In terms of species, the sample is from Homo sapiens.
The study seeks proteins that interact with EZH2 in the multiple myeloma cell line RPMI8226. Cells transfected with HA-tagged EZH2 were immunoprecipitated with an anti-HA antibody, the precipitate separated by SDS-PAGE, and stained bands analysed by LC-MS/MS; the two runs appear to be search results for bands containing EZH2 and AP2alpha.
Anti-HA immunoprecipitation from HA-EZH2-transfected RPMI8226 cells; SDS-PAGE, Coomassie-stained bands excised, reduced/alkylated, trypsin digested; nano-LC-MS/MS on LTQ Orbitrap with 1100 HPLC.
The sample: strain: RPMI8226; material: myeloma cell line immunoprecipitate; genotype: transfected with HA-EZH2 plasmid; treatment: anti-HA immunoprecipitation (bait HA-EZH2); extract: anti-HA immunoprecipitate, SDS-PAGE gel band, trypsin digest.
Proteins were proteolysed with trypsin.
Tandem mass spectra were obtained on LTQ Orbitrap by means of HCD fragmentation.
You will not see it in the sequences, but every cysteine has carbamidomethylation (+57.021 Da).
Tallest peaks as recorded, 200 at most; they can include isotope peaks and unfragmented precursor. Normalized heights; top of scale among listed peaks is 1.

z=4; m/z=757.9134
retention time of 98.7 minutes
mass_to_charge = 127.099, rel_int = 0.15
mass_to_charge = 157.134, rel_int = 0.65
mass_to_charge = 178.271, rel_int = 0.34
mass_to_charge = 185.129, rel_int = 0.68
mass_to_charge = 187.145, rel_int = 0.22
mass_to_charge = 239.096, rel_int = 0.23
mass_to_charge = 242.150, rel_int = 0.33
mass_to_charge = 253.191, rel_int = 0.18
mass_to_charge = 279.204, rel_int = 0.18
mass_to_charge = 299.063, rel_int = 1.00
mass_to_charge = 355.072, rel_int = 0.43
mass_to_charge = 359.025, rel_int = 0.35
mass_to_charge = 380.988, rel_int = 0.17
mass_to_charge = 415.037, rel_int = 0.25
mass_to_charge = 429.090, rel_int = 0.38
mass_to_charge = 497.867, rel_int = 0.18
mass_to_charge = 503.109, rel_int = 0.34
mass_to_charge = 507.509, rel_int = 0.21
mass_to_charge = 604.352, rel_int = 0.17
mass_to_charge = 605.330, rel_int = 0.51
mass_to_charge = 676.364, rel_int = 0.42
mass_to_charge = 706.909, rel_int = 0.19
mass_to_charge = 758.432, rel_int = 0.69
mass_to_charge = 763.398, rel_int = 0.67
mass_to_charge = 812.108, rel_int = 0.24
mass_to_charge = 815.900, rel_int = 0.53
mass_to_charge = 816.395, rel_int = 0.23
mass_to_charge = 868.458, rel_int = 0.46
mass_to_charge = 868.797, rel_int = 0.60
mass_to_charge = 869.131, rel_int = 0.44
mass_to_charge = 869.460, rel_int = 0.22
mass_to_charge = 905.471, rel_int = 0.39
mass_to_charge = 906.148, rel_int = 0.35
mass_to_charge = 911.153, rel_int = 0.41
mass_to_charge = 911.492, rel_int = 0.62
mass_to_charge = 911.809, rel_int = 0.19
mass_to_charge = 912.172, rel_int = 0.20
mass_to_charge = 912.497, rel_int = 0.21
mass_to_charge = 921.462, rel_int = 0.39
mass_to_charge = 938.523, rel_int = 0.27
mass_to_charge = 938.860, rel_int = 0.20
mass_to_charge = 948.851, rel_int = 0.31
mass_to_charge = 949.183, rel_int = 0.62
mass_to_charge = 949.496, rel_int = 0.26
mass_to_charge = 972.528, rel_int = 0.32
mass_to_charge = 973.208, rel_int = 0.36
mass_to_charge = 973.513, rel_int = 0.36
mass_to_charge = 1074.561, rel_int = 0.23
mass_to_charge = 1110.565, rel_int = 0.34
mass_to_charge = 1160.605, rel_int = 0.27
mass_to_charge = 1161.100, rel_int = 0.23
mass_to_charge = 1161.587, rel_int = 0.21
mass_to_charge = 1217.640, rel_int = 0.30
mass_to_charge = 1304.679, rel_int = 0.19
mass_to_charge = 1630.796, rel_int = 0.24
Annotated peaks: y5 605.330, y6 +A 676.364, y7 +S 763.398, y9 +SA 921.462, y16 1630.796, y16^2+ 815.900, y20^2+ 1074.561, y22^2+ +TA 1160.605, y25^3+ +GII 868.458, y26^3+ +Q 911.153, y27^3+ +I 948.851, y28^3+ +A 972.528, b2 +IA 185.129, a2 157.134, y16^2+ isotope 816.395, y25^3+ isotope 868.797, y25^3+ 2nd isotope 869.131, y25^3+ 3rd isotope 869.460, y26^3+ isotope 911.492, y27^3+ isotope 949.183, y22^2+ isotope 1161.100
Best hit: IAIQGIITAIKYIPHSSATESASASETLR
Certainty: strong
Modifications: none
Molecular formula: C133H222N36O44
Precursor error: +0.1 ppm
Protein's organism: Homo sapiens
Observed mass: 3027.624 Da
Stretches of unproven order: G5-I7, T8-A9, I10-I13, P14-E20, S21-A22, S25-R29